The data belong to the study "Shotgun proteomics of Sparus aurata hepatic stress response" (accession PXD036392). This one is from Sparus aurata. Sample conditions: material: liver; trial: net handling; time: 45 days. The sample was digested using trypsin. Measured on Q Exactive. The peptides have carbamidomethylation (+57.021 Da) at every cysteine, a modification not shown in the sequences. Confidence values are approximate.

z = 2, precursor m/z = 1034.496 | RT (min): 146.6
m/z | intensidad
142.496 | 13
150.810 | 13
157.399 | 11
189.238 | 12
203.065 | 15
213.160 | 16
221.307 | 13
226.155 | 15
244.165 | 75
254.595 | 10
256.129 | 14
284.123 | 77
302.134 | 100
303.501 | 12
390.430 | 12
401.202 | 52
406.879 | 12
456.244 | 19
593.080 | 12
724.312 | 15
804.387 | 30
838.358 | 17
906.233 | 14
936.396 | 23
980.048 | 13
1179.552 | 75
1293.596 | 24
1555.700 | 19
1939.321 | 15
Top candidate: DSVVLNFNPFMSFNPDPK
Match confidence: 90%
Chemical formula: C95H138N22O28S
Bond coverage: 8 of 17
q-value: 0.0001
Order taken from the database: D1-S2, L5-F7, P9-M11, S12-N14, P15-D16, P17-K18
Ion assignments: 244.165 (y_2 +PK), 456.244 (y_4 +PD), 804.387 (y_7 +SFN), 1179.552 (y_10 +PFM), 1293.596 (y_11 +N), 203.065 (b_2 +DS), 302.134 (b_3 +V), 401.202 (b_4 +V), 226.155 (y_2-H2O), 284.123 (b_3-H2O), 213.160 (internal VL), 724.312 (internal PFMSFN)